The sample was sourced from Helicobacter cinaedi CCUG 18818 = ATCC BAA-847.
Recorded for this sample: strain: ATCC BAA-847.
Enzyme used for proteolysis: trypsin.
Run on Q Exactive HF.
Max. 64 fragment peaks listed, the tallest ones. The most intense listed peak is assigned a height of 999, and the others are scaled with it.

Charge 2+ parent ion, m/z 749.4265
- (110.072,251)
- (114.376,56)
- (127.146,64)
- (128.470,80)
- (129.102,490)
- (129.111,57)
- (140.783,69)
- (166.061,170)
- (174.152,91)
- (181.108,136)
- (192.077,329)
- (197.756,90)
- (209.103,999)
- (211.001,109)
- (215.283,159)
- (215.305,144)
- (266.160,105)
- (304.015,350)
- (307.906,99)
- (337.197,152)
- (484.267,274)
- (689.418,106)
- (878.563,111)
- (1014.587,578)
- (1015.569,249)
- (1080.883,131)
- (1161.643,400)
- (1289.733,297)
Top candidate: AHKFPLDEATIKK
Reliability: 0.90
Mods: none
Monoisotopic mass: 1496.8351 Da
Mass error: +2.2 ppm
Order not shown by the fragments: A1-H2, P5-D7, E8-K13
Identified fragments: Imm-H 110.072 | y1-H2O 129.102 | a2 181.108 | b2 209.103 | HK internal 266.160 | b3 337.197 | b4 484.267 | y6 689.418 | y9 1014.587 | y10 1161.643 | y11 1289.733